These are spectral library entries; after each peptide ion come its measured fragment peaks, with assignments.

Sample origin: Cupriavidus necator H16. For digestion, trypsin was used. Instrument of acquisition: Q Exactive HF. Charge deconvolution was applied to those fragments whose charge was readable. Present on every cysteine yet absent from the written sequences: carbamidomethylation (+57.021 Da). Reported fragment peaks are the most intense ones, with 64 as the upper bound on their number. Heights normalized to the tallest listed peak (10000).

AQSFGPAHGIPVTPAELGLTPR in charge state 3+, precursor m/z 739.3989
mz=101.072 | rel=1479 | annotation=imm(Q)
mz=110.072 | rel=2566 | annotation=imm(H)
mz=120.081 | rel=2382 | annotation=imm(F)
mz=134.871 | rel=812
mz=136.077 | rel=903
mz=141.102 | rel=5859 | annotation=PA-CO internal
mz=159.076 | rel=1158
mz=166.050 | rel=1470
mz=169.097 | rel=5601 | annotation=PA internal
mz=169.134 | rel=4629 | annotation=PV-CO internal
mz=171.113 | rel=1113 | annotation=GI internal
mz=175.119 | rel=2446 | annotation=y(1)
mz=178.464 | rel=914
mz=183.077 | rel=5132 | annotation=b(2)-NH3
mz=183.432 | rel=928
mz=186.125 | rel=1093
mz=186.776 | rel=1083
mz=197.129 | rel=3301 | annotation=PV internal
mz=200.103 | rel=5322 | annotation=b(2)
mz=201.125 | rel=1726 | annotation=VT internal
mz=211.521 | rel=1483
mz=254.152 | rel=1168
mz=255.145 | rel=1630 | annotation=y(2)-NH3
mz=263.141 | rel=1189
mz=269.125 | rel=1862 | annotation=b(3)-H2O
mz=272.175 | rel=3076 | annotation=y(2)
mz=280.164 | rel=1053 | annotation=PVT-H2O internal
mz=287.135 | rel=1761 | annotation=b(3)
mz=298.140 | rel=4514 | annotation=PAE internal
mz=298.177 | rel=2720 | annotation=PVT internal
mz=305.259 | rel=1381
mz=308.171 | rel=1334 | annotation=HGI internal
mz=327.344 | rel=938
mz=399.191 | rel=970
mz=411.224 | rel=1111 | annotation=PAEL internal
mz=533.281 | rel=1469
mz=543.323 | rel=6094 | annotation=y(5)
mz=656.409 | rel=2107 | annotation=y(6)
mz=767.386 | rel=2335
mz=785.454 | rel=2925 | annotation=y(7)
mz=796.378 | rel=1373 | annotation=b(8)
mz=851.426 | rel=903
mz=853.387 | rel=1042 | annotation=b(9)
mz=856.487 | rel=1768 | annotation=y(8)
mz=860.738 | rel=991
mz=953.543 | rel=10000 | annotation=y(9)
mz=966.475 | rel=4153 | annotation=b(10)
mz=1054.594 | rel=3098 | annotation=y(10)
mz=1178.612 | rel=1094
mz=1250.692 | rel=3003 | annotation=y(12)
mz=1251.719 | rel=1705
Confidence: 0.99

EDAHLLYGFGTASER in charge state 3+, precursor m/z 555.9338
mz=101.072 | rel=195
mz=102.055 | rel=299 | annotation=a(1)
mz=103.055 | rel=634
mz=110.072 | rel=1837 | annotation=imm(H)
mz=113.072 | rel=253
mz=115.088 | rel=226
mz=116.071 | rel=209
mz=118.623 | rel=243
mz=119.050 | rel=367
mz=120.081 | rel=10000 | annotation=imm(F)
mz=127.087 | rel=287
mz=129.102 | rel=557
mz=131.081 | rel=599 | annotation=GT-CO internal
mz=136.065 | rel=326
mz=136.076 | rel=3989 | annotation=imm(Y)
mz=141.067 | rel=301 | annotation=GT-H2O internal
mz=143.118 | rel=227
mz=145.097 | rel=312 | annotation=TA-CO internal
mz=150.341 | rel=182
mz=158.093 | rel=373 | annotation=y(1)-NH3
mz=159.077 | rel=254 | annotation=GT internal
mz=173.093 | rel=244 | annotation=TA internal
mz=175.119 | rel=1757 | annotation=y(1)
mz=177.102 | rel=898
mz=181.110 | rel=228
mz=186.087 | rel=638
mz=209.104 | rel=357 | annotation=AH internal
mz=210.285 | rel=736
mz=210.309 | rel=415
mz=217.080 | rel=193 | annotation=a(2)
mz=304.162 | rel=253 | annotation=y(2)
mz=391.193 | rel=1073 | annotation=y(3)
mz=407.168 | rel=286
mz=425.177 | rel=271 | annotation=a(4)
mz=435.165 | rel=700 | annotation=b(4)-H2O
mz=453.172 | rel=497 | annotation=b(4)
mz=462.233 | rel=1323 | annotation=y(4)
mz=538.262 | rel=290 | annotation=a(5)
mz=548.250 | rel=595 | annotation=b(5)-H2O
mz=563.275 | rel=558 | annotation=y(5)
mz=566.256 | rel=1156 | annotation=b(5)
mz=602.287 | rel=559 | annotation=y(6)-H2O
mz=620.301 | rel=1893 | annotation=y(6)
mz=661.340 | rel=435 | annotation=b(6)-H2O
mz=679.341 | rel=505 | annotation=b(6)
mz=806.380 | rel=308 | annotation=y(8)-H2O
mz=824.388 | rel=411 | annotation=y(8)
mz=899.419 | rel=343 | annotation=b(8)
Confidence: 0.99

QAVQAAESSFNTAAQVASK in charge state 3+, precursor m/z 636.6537
mz=101.071 | rel=1586 | annotation=a(1)
mz=102.056 | rel=1322 | annotation=imm(E)
mz=103.055 | rel=413
mz=115.088 | rel=352 | annotation=AA-CO internal
mz=120.081 | rel=10000 | annotation=imm(F)
mz=127.087 | rel=390
mz=129.066 | rel=294
mz=129.103 | rel=1227 | annotation=y(1)-H2O
mz=130.051 | rel=367
mz=130.087 | rel=587 | annotation=y(1)-NH3
mz=136.075 | rel=240
mz=143.082 | rel=771 | annotation=AA internal
mz=145.097 | rel=279 | annotation=TA-CO internal
mz=147.113 | rel=826 | annotation=y(1)
mz=154.098 | rel=391
mz=155.082 | rel=1387 | annotation=TA-H2O internal
mz=157.061 | rel=268
mz=171.114 | rel=245 | annotation=AV internal
mz=172.108 | rel=1259 | annotation=a(2)
mz=173.093 | rel=420 | annotation=TA internal
mz=175.119 | rel=416
mz=182.093 | rel=666 | annotation=b(2)-H2O
mz=183.076 | rel=316 | annotation=b(2)-NH3
mz=199.071 | rel=346
mz=200.103 | rel=2310 | annotation=b(2)
mz=201.088 | rel=580 | annotation=AE internal
mz=207.114 | rel=430 | annotation=SF-CO internal
mz=210.177 | rel=1426
mz=216.097 | rel=401 | annotation=NT internal
mz=216.136 | rel=249 | annotation=y(2)-H2O
mz=219.150 | rel=463
mz=228.135 | rel=746 | annotation=VQ internal
mz=234.145 | rel=1282 | annotation=y(2)
mz=235.107 | rel=239 | annotation=SF internal
mz=254.150 | rel=427
mz=262.120 | rel=415 | annotation=FN internal
mz=270.110 | rel=305
mz=271.142 | rel=586 | annotation=QAA internal
mz=281.160 | rel=238 | annotation=b(3)-H2O
mz=282.145 | rel=798 | annotation=b(3)-NH3
mz=296.161 | rel=447
mz=299.171 | rel=1519 | annotation=b(3)
mz=305.226 | rel=587
mz=370.208 | rel=435 | annotation=AVQA internal
mz=404.251 | rel=817 | annotation=y(4)
mz=410.207 | rel=492 | annotation=b(4)-NH3
mz=480.259 | rel=328 | annotation=b(5)-H2O
mz=481.242 | rel=618 | annotation=b(5)-NH3
mz=498.269 | rel=609 | annotation=b(5)
mz=532.309 | rel=438 | annotation=y(5)
mz=551.290 | rel=294 | annotation=b(6)-H2O
mz=552.279 | rel=365 | annotation=b(6)-NH3
mz=603.345 | rel=1147 | annotation=y(6)
mz=674.381 | rel=1006 | annotation=y(7)
mz=742.337 | rel=280
mz=775.434 | rel=884 | annotation=y(8)
mz=824.466 | rel=258
mz=836.379 | rel=273
mz=837.416 | rel=252
mz=888.460 | rel=424
mz=889.473 | rel=1193 | annotation=y(9)
mz=912.436 | rel=271
mz=1027.470 | rel=453
mz=1656.802 | rel=295 | annotation=b(17)-H2O
Confidence: 0.99